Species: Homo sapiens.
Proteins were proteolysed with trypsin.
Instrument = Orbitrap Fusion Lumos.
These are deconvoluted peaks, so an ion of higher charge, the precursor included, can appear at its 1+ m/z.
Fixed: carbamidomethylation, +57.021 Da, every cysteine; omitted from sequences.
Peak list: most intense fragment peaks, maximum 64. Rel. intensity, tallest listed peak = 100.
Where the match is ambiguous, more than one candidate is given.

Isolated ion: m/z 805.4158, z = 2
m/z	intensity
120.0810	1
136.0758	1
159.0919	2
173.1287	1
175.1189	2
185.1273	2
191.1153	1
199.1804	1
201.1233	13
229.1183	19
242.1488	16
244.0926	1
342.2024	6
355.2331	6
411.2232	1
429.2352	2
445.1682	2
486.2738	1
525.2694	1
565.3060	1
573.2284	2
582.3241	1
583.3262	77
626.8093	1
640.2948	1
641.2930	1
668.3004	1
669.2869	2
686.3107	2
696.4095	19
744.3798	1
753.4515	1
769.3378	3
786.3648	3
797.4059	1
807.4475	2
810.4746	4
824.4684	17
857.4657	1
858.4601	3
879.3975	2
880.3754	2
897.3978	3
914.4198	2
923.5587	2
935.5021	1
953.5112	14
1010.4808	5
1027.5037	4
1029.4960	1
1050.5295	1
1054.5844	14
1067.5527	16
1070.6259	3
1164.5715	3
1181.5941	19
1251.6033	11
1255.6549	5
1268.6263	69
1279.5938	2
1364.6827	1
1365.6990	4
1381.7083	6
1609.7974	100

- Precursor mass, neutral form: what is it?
  Neutral mass = 2 × (m/z − 1.00728) = 1608.817 Da.

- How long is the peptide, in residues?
  Peptide length = 14 residues.

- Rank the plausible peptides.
  DLISNNEQLPMLGR(+10.01) - 99%

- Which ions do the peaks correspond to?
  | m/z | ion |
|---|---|
| 185.1273 | y1 |
| 201.1233 | a2 |
| 229.1183 | b2 |
| 242.1488 | y2 |
| 244.0926 | int NE |
| 342.2024 | b3 |
| 355.2331 | y3 |
| 411.2232 | b4-H2O |
| 429.2352 | b4 |
| 445.1682 | int SNNE |
| 486.2738 | y4 |
| 525.2694 | b5-H2O |
| 583.3262 | y5 |
| 640.2948 | b6-NH3 |
| 696.4095 | y6 |
| 769.3378 | b7-NH3 |
| 786.3648 | b7 |
| 807.4475 | y7-NH3 |
| 824.4684 | y7 |
| 897.3978 | b8-NH3 |
| 914.4198 | b8 |
| 935.5021 | y8-H2O |
| 953.5112 | y8 |
| 1010.4808 | b9-NH3 |
| 1027.5037 | b9 |
| 1050.5295 | y9-NH3 |
| 1067.5527 | y9 |
| 1164.5715 | y10-NH3 |
| 1181.5941 | y10 |
| 1251.6033 | y11-NH3 |
| 1268.6263 | y11 |
| 1364.6827 | y12-NH3 |
| 1381.7083 | y12 |